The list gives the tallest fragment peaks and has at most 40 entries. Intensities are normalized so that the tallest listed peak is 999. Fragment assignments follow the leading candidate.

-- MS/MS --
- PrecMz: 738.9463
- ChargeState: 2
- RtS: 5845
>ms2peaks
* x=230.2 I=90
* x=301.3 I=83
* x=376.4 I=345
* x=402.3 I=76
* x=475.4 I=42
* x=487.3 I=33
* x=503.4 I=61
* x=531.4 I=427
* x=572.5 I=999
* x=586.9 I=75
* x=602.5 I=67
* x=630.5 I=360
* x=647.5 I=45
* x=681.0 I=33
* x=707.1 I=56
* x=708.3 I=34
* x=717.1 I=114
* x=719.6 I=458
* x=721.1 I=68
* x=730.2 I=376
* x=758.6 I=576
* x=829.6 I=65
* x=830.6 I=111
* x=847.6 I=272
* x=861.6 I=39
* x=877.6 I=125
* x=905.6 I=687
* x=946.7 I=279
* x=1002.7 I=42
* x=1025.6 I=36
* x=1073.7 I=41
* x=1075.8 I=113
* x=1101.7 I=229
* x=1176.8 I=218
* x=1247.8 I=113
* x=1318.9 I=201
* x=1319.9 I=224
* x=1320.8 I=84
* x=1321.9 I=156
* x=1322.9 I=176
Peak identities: 376.4 (y1), 475.4 (y2), 572.5 (y3), 719.6 (y4), 847.6 (y5), 946.7 (y6), 1075.8 (y7), 1176.8 (y8), 301.3 (b1), 402.3 (b2), 531.4 (b3), 630.5 (b4), 758.6 (b5), 905.6 (b6), 1002.7 (b7), 1101.7 (b8), 829.6 (y5-H2O), 830.6 (y5-NH3), 503.4 (a3), 602.5 (a4), 877.6 (a6), 1073.7 (a8), 730.2 (prec-H2O 2+)
Assignment: (+229.16)-ATEVQFPVK(+229.16), probability 0.99
Molecular formula: C63[13C]8H115N13[15N]2O18
Monoisotopic mass: 1475.8754 Da
Mass error: +1.8 ppm
Share of listed intensity explained: 79%
Bond coverage: 8 of 8
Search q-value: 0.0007
Species: Homo sapiens
Measured neutral mass: 1475.878 Da
Residues the ladder does not order: none

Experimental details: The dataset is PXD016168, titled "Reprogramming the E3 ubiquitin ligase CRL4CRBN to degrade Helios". Sampled organism(s): Homo sapiens. Sample conditions: run type: fraction series; strain: Jurkat; material: cells; health: T-cell acute lymphoblastic leukemia cell line; time: 4 hours; tmt channels: vehicle (DMSO) x3, ALV1 1 µM, ALV2 1 µM; fraction: 17. The protein sample was treated with trypsin for digestion. Spectra were recorded on Orbitrap Fusion Lumos using CID fragmentation. Fragment tolerance: 0.5 m/z.